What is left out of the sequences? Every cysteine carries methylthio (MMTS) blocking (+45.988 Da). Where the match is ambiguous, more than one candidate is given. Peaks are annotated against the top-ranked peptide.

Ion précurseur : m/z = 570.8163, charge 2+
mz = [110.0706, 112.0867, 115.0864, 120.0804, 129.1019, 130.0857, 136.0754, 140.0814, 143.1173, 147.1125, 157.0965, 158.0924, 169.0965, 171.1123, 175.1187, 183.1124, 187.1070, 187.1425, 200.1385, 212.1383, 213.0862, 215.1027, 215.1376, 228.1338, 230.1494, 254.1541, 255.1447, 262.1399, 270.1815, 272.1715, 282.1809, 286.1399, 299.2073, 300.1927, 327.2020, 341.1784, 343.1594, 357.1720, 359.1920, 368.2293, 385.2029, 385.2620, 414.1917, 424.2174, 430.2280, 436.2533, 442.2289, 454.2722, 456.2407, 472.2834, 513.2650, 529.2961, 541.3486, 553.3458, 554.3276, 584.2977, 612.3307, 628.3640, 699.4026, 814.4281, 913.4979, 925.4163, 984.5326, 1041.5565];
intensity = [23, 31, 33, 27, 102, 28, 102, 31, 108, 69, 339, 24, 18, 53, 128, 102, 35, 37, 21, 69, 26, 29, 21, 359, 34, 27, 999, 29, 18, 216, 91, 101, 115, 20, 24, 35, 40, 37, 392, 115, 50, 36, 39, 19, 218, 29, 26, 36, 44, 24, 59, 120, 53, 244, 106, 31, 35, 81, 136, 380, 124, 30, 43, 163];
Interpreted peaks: 147.1125 -> y1+ +K, 262.1399 -> y2+ +D, 359.1920 -> y3+ +P, 430.2280 -> y4+ +A, 529.2961 -> y5+ +V, 628.3640 -> y6+ +V, 699.4026 -> y7+ +A, 814.4281 -> y8+ +D, 913.4979 -> y9+ +V, 984.5326 -> y10+ +A, 1041.5565 -> y11+ +G, 157.0965 -> b2+ +VG, 228.1338 -> b3+ +A, 327.2020 -> b4+ +V, 442.2289 -> b5+ +D, 513.2650 -> b6+ +A, 612.3307 -> b7+ +V, 130.0857 -> y1-NH3+, 341.1784 -> y3-H2O+, 424.2174 -> b5-H2O+, 129.1019 -> a2+, 200.1385 -> a3+, 299.2073 -> a4+, 143.1173 -> internal AV-CO, 169.0965 -> internal AP, 171.1123 -> internal AV, 187.1070 -> internal VD-CO, 213.0862 -> internal PD, 215.1027 -> internal VD, 270.1815 -> internal AVV, 286.1399 -> internal AVD, 343.1594 -> internal GAVD
Assignment: VGAVDAVVAPDK, 99%
Elemental formula: C50H85N13O17 | Theoretical neutral mass: 1139.6186 Da | Error: -0.5 ppm | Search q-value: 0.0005 | Residues whose order the peaks leave open: none

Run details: Digestion: trypsin. The measurements used Orbitrap Exploris 480 as the mass spectrometer and HCD for fragmentation.